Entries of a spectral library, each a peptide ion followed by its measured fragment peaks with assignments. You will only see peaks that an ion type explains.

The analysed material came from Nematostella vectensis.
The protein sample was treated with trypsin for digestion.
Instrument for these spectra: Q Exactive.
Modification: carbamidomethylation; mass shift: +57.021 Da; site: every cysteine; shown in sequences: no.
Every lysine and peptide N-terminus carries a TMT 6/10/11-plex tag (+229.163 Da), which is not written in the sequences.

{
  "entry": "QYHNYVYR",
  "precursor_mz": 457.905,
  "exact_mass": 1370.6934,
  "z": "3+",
  "ions": {"110.071": [100, "imm. H"], "630.353": [45, "a3"], "358.227": [41, "b1"], "521.290": [39, "b2"], "136.075": [32, "imm. Y"], "175.118": [26, "y1"], "714.354": [20, "y5"], "658.348": [17, "b3"], "772.390": [16, "b4"], "600.312": [15, "y4"], "230.169": [13, "intact tag"], "493.295": [13, "a2"], "437.249": [11, "y3"], "321.154": [11, "y2-17"], "697.327": [9, "y5-17"], "330.232": [9, "a1"], "158.092": [7, "y1-17"], "250.118": [5, "int. NY-28"], "235.143": [5, "int. YV-28"], "278.112": [5, "int. NY"], "112.087": [4, "imm. R-17"], "851.412": [3, "y6"], "834.385": [3, "y6-17"], "935.453": [3, "b5"], "263.138": [3, "int. YV"], "907.458": [2, "a5"], "744.395": [2, "a4"], "420.223": [2, "y3-17"], "252.108": [2, "int. HN"], "157.108": [1, "y1-18"]}
}
Posterior probability: 0.99

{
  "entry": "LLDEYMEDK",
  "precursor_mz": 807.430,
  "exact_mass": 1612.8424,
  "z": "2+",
  "ions": {"230.169": [100, "intact tag"], "376.274": [59, "y1"], "571.363": [42, "b3"], "343.253": [35, "b1"], "700.404": [20, "b4"], "1238.575": [20, "b8"], "315.258": [17, "a1"], "456.337": [15, "b2"], "1043.489": [15, "y6"], "751.382": [15, "y4"], "491.301": [14, "y2"], "863.466": [13, "b5"], "1158.515": [13, "y7"], "1271.593": [13, "y8"], "914.444": [10, "y5"], "994.506": [9, "b6"], "1123.553": [9, "b7"], "620.341": [7, "y3"], "835.476": [7, "a5"], "136.075": [7, "imm. Y"], "798.424": [6, "precursor-18^2+"], "102.055": [5, "imm. E"], "1025.471": [4, "y6-18"], "428.341": [4, "a2"], "672.408": [3, "a4"]}
}
Posterior probability: 0.99

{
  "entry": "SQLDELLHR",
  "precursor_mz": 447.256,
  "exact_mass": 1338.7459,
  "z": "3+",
  "ions": {"445.259": [100, "b2"], "175.118": [68, "y1"], "425.260": [67, "y3"], "312.176": [58, "y2"], "673.369": [53, "b4"], "802.410": [34, "b5"], "538.344": [33, "y4"], "102.055": [31, "imm. E"], "110.071": [31, "imm. H"], "417.264": [25, "a2"], "317.201": [24, "b1"], "667.385": [23, "y5"], "649.375": [20, "y5-18"], "782.412": [18, "y6"], "558.342": [17, "b3"], "245.076": [13, "int. DE"], "230.169": [11, "intact tag"], "295.150": [11, "y2-17"], "541.316": [9, "b3-17"], "774.416": [8, "a5"], "251.149": [8, "int. LH"], "158.092": [7, "y1-17"], "408.234": [7, "y3-17"], "915.495": [6, "b6"], "229.117": [6, "int. LD"], "530.347": [5, "a3"], "656.341": [5, "b4-17"], "294.166": [4, "y2-18"], "112.087": [4, "imm. R-17"], "269.675": [4, "y4^2+"], "217.081": [4, "int. DE-28"], "289.206": [4, "a1"], "358.159": [3, "int. LDE"], "223.154": [2, "int. LH-28"], "887.496": [2, "a6"], "521.316": [2, "y4-17"]}
}
Posterior probability: 0.99

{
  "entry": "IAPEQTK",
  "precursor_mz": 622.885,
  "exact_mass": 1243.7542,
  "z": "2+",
  "ions": {"230.169": [100, "intact tag"], "831.474": [46, "y5"], "343.253": [42, "b1"], "414.290": [37, "b2"], "902.511": [30, "y6"], "376.275": [29, "y1"], "315.258": [24, "a1"], "605.380": [13, "y3"], "477.322": [10, "y2"], "386.296": [8, "a2"], "734.422": [6, "y4"], "640.386": [4, "b4"], "416.242": [4, "y5^2+"], "768.443": [4, "b5"], "227.102": [3, "int. PE"], "355.160": [3, "int. PEQ"], "716.409": [2, "y4-18"], "451.760": [2, "y6^2+"], "869.489": [2, "b6"], "588.353": [2, "y3-17"], "612.387": [2, "a4"], "101.071": [2, "imm. Q"], "102.055": [2, "imm. E"], "885.484": [2, "y6-17"], "884.501": [2, "y6-18"]}
}
Posterior probability: 0.99

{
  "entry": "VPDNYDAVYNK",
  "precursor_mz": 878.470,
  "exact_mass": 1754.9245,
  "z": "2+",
  "ions": {"230.169": [100, "intact tag"], "329.237": [44, "b1"], "301.242": [44, "a1"], "653.379": [17, "y3"], "376.275": [13, "y1"], "823.484": [12, "y5"], "541.316": [10, "b3"], "490.317": [10, "y2"], "1427.696": [6, "y10"], "752.447": [5, "y4"], "327.129": [5, "int. PDN"], "933.449": [5, "b6"], "136.075": [4, "imm. Y"], "605.218": [4, "int. PDNYD"], "1004.485": [4, "b7"], "1215.618": [3, "y8"], "938.507": [3, "y6"], "213.086": [3, "int. PD"], "1410.679": [2, "y10-17"], "490.192": [2, "int. PDNY"], "1101.583": [2, "y7"], "676.254": [2, "int. PDNYDA"], "655.355": [2, "b4"]}
}
Posterior probability: 0.99